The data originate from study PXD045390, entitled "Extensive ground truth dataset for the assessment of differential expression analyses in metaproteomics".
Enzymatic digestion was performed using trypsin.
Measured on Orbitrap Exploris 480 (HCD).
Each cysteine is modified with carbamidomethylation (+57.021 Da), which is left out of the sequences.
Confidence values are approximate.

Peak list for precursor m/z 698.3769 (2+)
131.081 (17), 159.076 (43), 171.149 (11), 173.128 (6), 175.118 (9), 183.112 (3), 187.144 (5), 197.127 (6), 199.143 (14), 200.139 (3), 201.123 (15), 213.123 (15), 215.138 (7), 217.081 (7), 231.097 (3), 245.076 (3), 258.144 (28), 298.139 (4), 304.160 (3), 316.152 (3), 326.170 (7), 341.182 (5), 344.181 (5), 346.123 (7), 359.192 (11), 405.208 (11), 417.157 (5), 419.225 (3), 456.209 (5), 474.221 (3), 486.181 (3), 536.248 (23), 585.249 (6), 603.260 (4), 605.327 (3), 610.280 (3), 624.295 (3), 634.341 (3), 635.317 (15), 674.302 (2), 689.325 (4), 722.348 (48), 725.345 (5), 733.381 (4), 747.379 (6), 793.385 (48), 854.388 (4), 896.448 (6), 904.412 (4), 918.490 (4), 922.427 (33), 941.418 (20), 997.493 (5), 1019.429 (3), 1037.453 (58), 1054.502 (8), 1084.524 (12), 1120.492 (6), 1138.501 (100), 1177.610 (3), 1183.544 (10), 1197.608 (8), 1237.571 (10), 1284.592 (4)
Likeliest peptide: VVISTYQSVSGAGK
Reliability: 90%
Elemental formula: C61H102N16O21; Monoisotopic mass: 1394.7405 Da; Precursor mass error: -0.9 ppm; Matched intensity: 13%; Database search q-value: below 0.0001; Neutral mass: 1394.739 Da; Stretches of unproven order: S8-V9, S10-K14
Ion assignments:
131.081 17 ?
159.076 43 ?
171.149 11 a2+
173.128 6 ?
175.118 9 ?
183.112 3 ?
187.144 5 ?
197.127 6 ?
199.143 14 b2+
200.139 3 ?
201.123 15 ?
213.123 15 ?
215.138 7 ?
217.081 7 ?
231.097 3 ?
245.076 3 ?
258.144 28 y3-NH3+
298.139 4 ?
304.160 3 ?
316.152 3 ?
326.170 7 ?
341.182 5 ?
344.181 5 ?
346.123 7 ?
359.192 11 ?
405.208 11 ?
417.157 5 ?
419.225 3 y5+
456.209 5 ?
474.221 3 ?
486.181 3 ?
536.248 23 ?
585.249 6 ?
603.260 4 ?
605.327 3 y7+
610.280 3 ?
624.295 3 ?
634.341 3 ?
635.317 15 ?
674.302 2 ?
689.325 4 ?
722.348 48 ?
725.345 5 ?
733.381 4 y8+
747.379 6 ?
793.385 48 ?
854.388 4 ?
896.448 6 y9+
904.412 4 ?
918.490 4 ?
922.427 33 ?
941.418 20 ?
997.493 5 y10+
1019.429 3 ?
1037.453 58 ?
1054.502 8 ?
1084.524 12 y11+
1120.492 6 ?
1138.501 100 ?
1177.610 3 ?
1183.544 10 ?
1197.608 8 y12+
1237.571 10 ?
1284.592 4 ?
Probable co-eluting peptide: SAVTDEASVMTER, 2+, precursor 698.32. Ions: 159.08 = b2+ | 175.12 = y1+ | 304.16 = y2+ | 359.19 = b4+ | 405.21 = y3+ | 474.22 = b5+ | 536.25 = y4+ | 603.26 = b6+ | 635.32 = y5+ | 674.30 = b7+ | 722.35 = y6+ | 793.39 = y7+ | 922.43 = y8+ | 1037.45 = y9+ | 1138.50 = y10+ | 1237.57 = y11+